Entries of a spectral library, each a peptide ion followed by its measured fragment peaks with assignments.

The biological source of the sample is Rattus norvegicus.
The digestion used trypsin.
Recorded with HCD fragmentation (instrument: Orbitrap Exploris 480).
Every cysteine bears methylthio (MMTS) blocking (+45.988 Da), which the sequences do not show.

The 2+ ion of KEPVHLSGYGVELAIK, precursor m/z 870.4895
110.072 : 5.90 Imm-H,
129.102 : 21.11 y1-H2O,
130.086 : 4.48 y1-NH3,
147.113 : 17.15 y1,
169.133 : 3.49 int. PV-CO,
175.120 : 3.30,
197.128 : 3.02 int. PV,
240.134 : 11.02 b2-H2O,
244.093 : 4.17,
251.150 : 2.95 int. HL,
258.145 : 7.74 b2,
260.196 : 16.49 y2,
331.234 : 12.24 y3,
334.187 : 8.89 int. PVH,
378.215 : 2.98,
444.317 : 9.91 y4,
447.273 : 6.00 int. PVHL,
454.265 : 12.35 b4,
534.305 : 4.14 int. PVHLS,
573.360 : 4.82 y5,
584.315 : 4.35 b11 2+,
591.325 : 14.66 b5,
612.327 : 3.36,
643.858 : 27.81 y12 2+,
648.832 : 18.42 b12 2+,
691.378 : 3.31,
698.392 : 4.74,
704.409 : 15.08 b6,
705.376 : 22.67 b13 2+,
726.903 : 4.65,
729.449 : 6.21 y7,
732.913 : 6.80 y14-H2O 2+,
740.893 : 43.38 b14 2+,
741.918 : 100.00 y14 2+,
755.438 : 2.91,
783.449 : 2.97,
791.441 : 5.22 b7,
797.433 : 24.04 b15 2+,
798.451 : 3.18,
806.443 : 11.20 y15 2+,
861.492 : 7.80,
862.470 : 6.82,
892.519 : 3.77 y8,
949.534 : 13.57 y9,
950.550 : 3.68,
1011.525 : 4.33 b9,
1027.526 : 3.53,
1036.567 : 39.69 y10,
1039.525 : 3.70,
1149.650 : 26.94 y11,
1152.620 : 2.81,
1167.608 : 6.94 b11,
1223.651 : 5.13,
1286.713 : 28.54 y12,
1296.654 : 10.45 b12,
1336.750 : 3.07,
1385.797 : 4.04,
1386.781 : 3.04,
1409.736 : 10.02 b13,
1410.757 : 4.90,
1480.781 : 18.76 b14,
1482.826 : 15.21 y14,
1593.853 : 6.62 b15,
1594.891 : 5.19
Reliability: 0.99

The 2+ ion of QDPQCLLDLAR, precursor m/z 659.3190
110.071 : 12.17,
115.086 : 13.66,
120.081 : 48.44,
124.039 : 7.71,
129.102 : 12.73,
130.087 : 6.99,
136.075 : 13.94,
147.113 : 13.06,
155.081 : 6.74,
157.134 : 6.83 int. LA-CO,
173.128 : 12.70,
175.119 : 27.59 y1,
177.102 : 26.56,
181.061 : 10.42,
185.128 : 13.24 int. LA,
189.087 : 10.45,
198.087 : 20.86,
198.123 : 8.83 int. PQ-CO,
199.180 : 12.10 int. LL-CO,
201.123 : 12.10,
205.097 : 9.05,
216.098 : 13.77 a2,
226.083 : 27.56 b2-H2O,
226.119 : 40.87 int. PQ,
227.065 : 12.62 b2-NH3,
227.176 : 10.96 int. LL,
244.093 : 23.99 b2,
246.155 : 6.93 y2,
284.160 : 14.10,
302.171 : 10.15,
324.116 : 7.51 b3-NH3,
341.145 : 10.71 b3,
359.239 : 18.64 y3,
373.208 : 8.58,
375.116 : 7.44 int. PQC,
389.214 : 7.86,
452.172 : 11.66 b4-NH3,
474.268 : 24.18 y4,
529.259 : 18.79 y9-NH3 2+,
531.254 : 8.75,
537.776 : 77.10 y9 2+,
548.731 : 14.21,
566.240 : 7.67,
587.352 : 35.16 y5,
601.176 : 6.92 b5-NH3,
602.325 : 7.95,
650.312 : 43.41 prec-H2O 2+,
695.280 : 9.57,
700.435 : 30.59 y6,
831.457 : 17.40,
842.353 : 11.52,
849.432 : 78.66 y7,
929.378 : 10.58,
944.551 : 13.81,
960.470 : 12.88 y8-NH3,
977.495 : 29.05 y8,
986.403 : 47.92,
988.407 : 8.90,
1015.579 : 18.16,
1057.462 : 6.98,
1058.453 : 9.09,
1074.545 : 100.00 y9,
1097.443 : 9.34,
1114.455 : 7.07
Reliability: 0.99

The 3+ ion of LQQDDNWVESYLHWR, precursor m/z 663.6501
110.071 : 18.08 Imm-H,
119.082 : 59.57,
120.081 : 35.62,
129.102 : 13.92,
130.065 : 21.34,
131.118 : 57.96,
136.076 : 32.91 Imm-Y,
141.103 : 14.76,
147.113 : 15.28,
159.092 : 48.85 Imm-W,
171.113 : 16.13,
173.129 : 10.95,
175.119 : 20.19 y1,
186.088 : 10.60,
195.076 : 24.18,
197.128 : 10.25,
199.108 : 12.03,
225.124 : 24.01 b2-NH3,
230.114 : 44.73,
242.150 : 50.54 b2,
249.125 : 11.19,
272.177 : 12.50,
300.171 : 26.46,
361.198 : 25.10 y2,
431.232 : 12.07,
498.256 : 36.94 y3,
526.251 : 24.50,
545.283 : 11.24 y8 2+,
572.216 : 11.96,
611.344 : 22.33 y4,
642.213 : 12.96,
653.824 : 17.48,
654.324 : 24.19,
681.336 : 17.55,
703.257 : 11.24,
724.358 : 18.23,
767.328 : 19.25,
770.269 : 10.36,
774.405 : 18.01 y5,
777.422 : 18.03,
794.414 : 14.86,
810.365 : 13.00 y12 2+,
857.384 : 11.88,
861.436 : 50.00 y6,
865.387 : 20.97 y13-H2O 2+,
865.887 : 45.80 y13-NH3 2+,
874.394 : 22.42 y13 2+,
874.894 : 27.20 y13 2+ isotope,
879.415 : 40.31,
900.385 : 11.55 b7,
914.403 : 28.69,
919.493 : 11.73,
924.480 : 10.16,
929.909 : 14.09 y14-NH3 2+,
941.495 : 20.17,
942.486 : 28.22,
990.479 : 100.00 y7,
1027.494 : 38.31,
1039.504 : 16.43,
1040.501 : 17.32,
1055.574 : 11.98,
1089.547 : 49.71 y8,
1140.538 : 12.37,
1275.624 : 10.20 y9
Reliability: 0.99

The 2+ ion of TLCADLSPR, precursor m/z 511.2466
110.071 : 10.15,
120.081 : 7.26,
129.066 : 2.27,
129.102 : 3.81,
130.065 : 2.84,
130.086 : 2.06,
136.076 : 21.51,
142.123 : 1.68,
143.118 : 4.58,
144.081 : 1.86,
147.113 : 3.20,
148.076 : 7.85,
159.092 : 12.81,
170.060 : 1.59,
171.092 : 4.80,
173.128 : 3.12,
175.119 : 9.73 y1,
187.144 : 100.00 a2,
193.046 : 1.87,
203.121 : 4.65,
215.139 : 27.54 b2,
220.097 : 3.10,
231.116 : 3.59,
235.093 : 2.14,
249.124 : 3.15,
251.150 : 1.97,
255.145 : 4.71 y2-NH3,
259.107 : 7.34,
272.171 : 3.89 y2,
277.118 : 33.15,
288.202 : 3.72,
305.113 : 9.55,
336.068 : 2.75 int. CAD,
342.177 : 2.98 y3-NH3,
350.182 : 2.07,
359.201 : 6.06 y3,
364.136 : 3.06 b3,
402.246 : 17.04,
414.214 : 1.80,
445.186 : 2.52,
472.288 : 17.94 y4,
473.181 : 1.97,
491.192 : 1.58,
501.316 : 2.61,
513.278 : 7.71,
530.305 : 36.01,
570.322 : 1.71,
570.829 : 2.30,
587.316 : 13.26 y5,
638.383 : 2.71,
651.362 : 1.63,
651.869 : 3.48,
658.351 : 16.97 y6,
699.360 : 2.45,
716.384 : 40.60,
728.381 : 3.15,
744.916 : 1.59,
745.420 : 2.47,
750.326 : 2.96,
807.349 : 90.48 y7,
888.510 : 3.27,
891.448 : 2.61,
920.435 : 2.88 y8,
1002.601 : 1.66
Reliability: 0.99